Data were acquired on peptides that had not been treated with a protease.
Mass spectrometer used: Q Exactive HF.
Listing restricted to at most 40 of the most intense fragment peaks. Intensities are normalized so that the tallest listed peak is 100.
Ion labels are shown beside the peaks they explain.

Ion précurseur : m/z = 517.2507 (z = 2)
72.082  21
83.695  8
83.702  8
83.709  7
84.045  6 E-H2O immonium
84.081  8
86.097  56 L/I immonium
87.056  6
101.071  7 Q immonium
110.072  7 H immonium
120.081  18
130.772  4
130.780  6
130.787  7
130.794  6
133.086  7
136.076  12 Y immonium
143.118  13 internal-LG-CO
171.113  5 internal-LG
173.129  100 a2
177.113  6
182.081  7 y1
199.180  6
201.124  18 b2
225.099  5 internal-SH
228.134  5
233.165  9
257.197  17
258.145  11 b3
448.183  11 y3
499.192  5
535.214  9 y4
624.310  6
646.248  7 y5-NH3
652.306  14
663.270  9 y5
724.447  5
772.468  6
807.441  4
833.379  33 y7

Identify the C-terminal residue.
Tyrosine, i.e. Y.

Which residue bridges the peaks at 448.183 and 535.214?
The difference is 87.031, which corresponds to serine (S), residue mass 87.032.

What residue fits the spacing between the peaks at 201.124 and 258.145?
Gap: 57.021 | Match: glycine (G) | Residue mass: 57.021

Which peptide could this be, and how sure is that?
SLGLQSHEY
How sure: secure, 99%

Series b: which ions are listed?
b2 and b3.

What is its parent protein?
Plexin-D1 (PLXND1, Q9Y4D7), residues 1205 to 1213.

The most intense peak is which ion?
Identity of m/z 173.129: a2 - the first 2 residues (SL), charge 1+, minus CO.

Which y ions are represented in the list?
y1, y3, y4, y5 and y7.